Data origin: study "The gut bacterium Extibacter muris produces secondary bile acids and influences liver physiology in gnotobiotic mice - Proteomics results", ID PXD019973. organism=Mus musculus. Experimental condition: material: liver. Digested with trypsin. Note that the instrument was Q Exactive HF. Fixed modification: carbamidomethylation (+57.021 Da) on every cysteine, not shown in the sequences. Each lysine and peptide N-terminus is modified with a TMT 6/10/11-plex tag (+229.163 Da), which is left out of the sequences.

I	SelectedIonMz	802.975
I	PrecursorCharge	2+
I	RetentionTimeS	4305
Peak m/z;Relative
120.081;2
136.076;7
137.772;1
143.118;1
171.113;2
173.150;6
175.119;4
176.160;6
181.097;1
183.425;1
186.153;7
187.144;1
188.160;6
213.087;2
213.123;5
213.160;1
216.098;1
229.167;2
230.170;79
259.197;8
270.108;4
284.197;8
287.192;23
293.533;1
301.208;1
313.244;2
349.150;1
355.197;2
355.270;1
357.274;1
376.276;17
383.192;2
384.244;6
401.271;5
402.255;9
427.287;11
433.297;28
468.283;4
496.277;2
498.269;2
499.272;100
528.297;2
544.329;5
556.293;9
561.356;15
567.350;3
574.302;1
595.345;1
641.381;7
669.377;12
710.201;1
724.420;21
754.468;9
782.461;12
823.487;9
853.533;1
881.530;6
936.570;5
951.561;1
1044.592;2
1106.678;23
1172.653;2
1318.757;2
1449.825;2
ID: GPN(deam)GLLVYQGK (near certain)
Calculated mass: 1603.9339 Da
Bond coverage: 10 of 10
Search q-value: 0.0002
Source protein: NADH-cytochrome b5 reductase 3 (Cyb5r3, Q9DCN2)
Residues: 144-154
Protein's organism: Mus musculus
Neutral mass: 1603.935 Da
Order not fixed by the main ion series: none
Explained peaks: 499.272 [b3+] | 230.170 [cleaved tag] | 433.297 [y2+] | 1106.678 [y8+] | 287.192 [b1+] | 724.420 [y4+] | 376.276 [y1+] | 561.356 [y3+] | 782.461 [b6+] | 669.377 [b5+] | 823.487 [y5+] | 556.293 [b4+] | 754.468 [a6+] | 259.197 [a1+] | 284.197 [internal GLL] | 136.076 [immonium Y] | 641.381 [a5+] | 384.244 [b2+] | 881.530 [b7+] | 936.570 [y6+] | 544.329 [y3-NH3+] | 270.108 [internal PN(deam)G] | 383.192 [internal PN(deam)GL] | 1172.653 [b9+] | 1044.592 [b8+] | 528.297 [a4+] | 171.113 [internal GL] | 1318.757 [y10+] | 213.087 [internal PN(deam)] | 496.277 [internal PN(deam)GLL] | 143.118 [internal GL-CO] | 853.533 [a7+] | 595.345 [internal PN(deam)GLLV] | 349.150 [internal YQG] | 213.160 [internal LV]